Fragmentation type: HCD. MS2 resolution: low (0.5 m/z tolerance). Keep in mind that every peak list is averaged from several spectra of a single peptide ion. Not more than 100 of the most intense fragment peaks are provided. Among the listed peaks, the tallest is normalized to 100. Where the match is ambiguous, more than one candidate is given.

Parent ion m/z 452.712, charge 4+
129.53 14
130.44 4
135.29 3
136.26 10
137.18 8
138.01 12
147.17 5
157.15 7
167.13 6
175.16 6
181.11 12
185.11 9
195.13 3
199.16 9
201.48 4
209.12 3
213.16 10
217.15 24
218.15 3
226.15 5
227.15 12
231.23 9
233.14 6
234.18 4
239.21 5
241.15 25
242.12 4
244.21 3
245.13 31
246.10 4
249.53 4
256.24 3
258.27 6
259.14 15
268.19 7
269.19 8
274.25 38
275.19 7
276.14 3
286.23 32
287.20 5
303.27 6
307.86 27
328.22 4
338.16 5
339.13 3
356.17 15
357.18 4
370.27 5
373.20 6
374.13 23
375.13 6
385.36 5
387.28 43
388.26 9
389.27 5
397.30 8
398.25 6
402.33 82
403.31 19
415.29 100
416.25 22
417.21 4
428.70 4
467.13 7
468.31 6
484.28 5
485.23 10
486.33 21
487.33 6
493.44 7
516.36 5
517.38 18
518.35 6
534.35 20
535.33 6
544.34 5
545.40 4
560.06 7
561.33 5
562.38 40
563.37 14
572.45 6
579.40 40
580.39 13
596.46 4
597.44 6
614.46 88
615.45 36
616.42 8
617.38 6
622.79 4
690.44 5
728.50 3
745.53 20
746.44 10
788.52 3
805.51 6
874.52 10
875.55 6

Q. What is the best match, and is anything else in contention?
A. REEFQDEEMPDVRK (prob. 99%)

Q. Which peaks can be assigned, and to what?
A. 415.29 [b3], 614.46 [y5], 402.33 [y3], 387.28 [a3], 562.38 [b4], 615.45 [y5 isotope], 286.23 [b2], 307.86 [y5^2], 416.25 [b3 isotope], 745.53 [y6], 534.35 [a4], 517.38 [y4], 563.37 [b4 isotope], 874.52 [y7], 746.44 [y6 isotope], 397.30 [b3-H2O], 269.19 [b2-NH3], 268.19 [b2-H2O], 875.55 [y7 isotope], 303.27 [y2], 805.51 [b6], 518.35 [y4 isotope], 258.27 [a2], 544.34 [b4-H2O], 690.44 [b5], 147.17 [y1], 385.36 [y3-NH3], 596.46 [y5-H2O], 728.50 [y6-NH3]

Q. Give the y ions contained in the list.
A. y1, y2, y3, y4, y5, y6 and y7.

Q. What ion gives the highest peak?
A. The ion observed at m/z 415.29 is b3. It represents the first 3 residues (REE), charge 1+.

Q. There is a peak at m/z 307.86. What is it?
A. You are looking at y5^2 at m/z 307.86, which corresponds to the last 5 residues (PDVRK), charge 2+.

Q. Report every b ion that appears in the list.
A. b2, b3, b4, b5 and b6.